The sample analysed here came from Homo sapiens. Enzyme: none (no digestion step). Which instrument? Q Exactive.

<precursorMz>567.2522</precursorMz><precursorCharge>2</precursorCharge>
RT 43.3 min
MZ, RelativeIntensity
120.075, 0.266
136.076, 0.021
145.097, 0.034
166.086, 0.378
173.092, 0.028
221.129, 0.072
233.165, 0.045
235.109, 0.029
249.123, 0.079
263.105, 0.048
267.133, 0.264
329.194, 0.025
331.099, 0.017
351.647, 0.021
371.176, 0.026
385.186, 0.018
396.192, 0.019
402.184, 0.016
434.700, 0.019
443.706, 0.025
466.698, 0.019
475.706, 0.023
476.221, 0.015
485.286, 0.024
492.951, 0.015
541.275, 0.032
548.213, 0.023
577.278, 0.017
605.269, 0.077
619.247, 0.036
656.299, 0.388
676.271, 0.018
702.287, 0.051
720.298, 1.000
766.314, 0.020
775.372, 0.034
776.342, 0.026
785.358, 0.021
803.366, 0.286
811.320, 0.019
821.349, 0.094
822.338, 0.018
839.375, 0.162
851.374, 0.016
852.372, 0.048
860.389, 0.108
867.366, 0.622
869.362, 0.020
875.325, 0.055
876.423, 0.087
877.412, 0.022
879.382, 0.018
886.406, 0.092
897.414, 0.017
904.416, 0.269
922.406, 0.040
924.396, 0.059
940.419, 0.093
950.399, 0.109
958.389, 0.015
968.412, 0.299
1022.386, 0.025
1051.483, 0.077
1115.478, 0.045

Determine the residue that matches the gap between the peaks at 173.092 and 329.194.
For a gap of 156.102, the match is arginine (R), with residue mass 156.101.

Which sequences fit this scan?
TARM(+15.99)EDFTF
Posterior probability: 99%

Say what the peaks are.
145.097 is a2 | 166.086 is y1 | 173.092 is b2 | 249.123 is y2-H2O | 267.133 is y2 | 329.194 is b3 | 351.647 is b6-H2O²⁺ | 396.192 is y3-H2O | 475.706 is b8-H2O²⁺ | 541.275 is b5-CH4SO | 548.213 is internal-RM(+15.99)ED | 577.278 is a5 | 605.269 is b5 | 656.299 is b6-CH4SO | 702.287 is b6-H2O | 720.298 is b6 | 803.366 is b7-CH4SO | 839.375 is a7 | 867.366 is b7 | 897.414 is y7-CH4SO | 904.416 is b8-CH4SO | 940.419 is a8 | 950.399 is b8-H2O | 968.412 is b8

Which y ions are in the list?
y1 and y2.

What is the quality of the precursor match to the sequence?
Compared with the calculated m/z (567.2502), the error amounts to +3.5 ppm.

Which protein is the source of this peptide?
snRNA-activating protein complex subunit 3 (SNAPC3, Q92966), residues 290 to 298.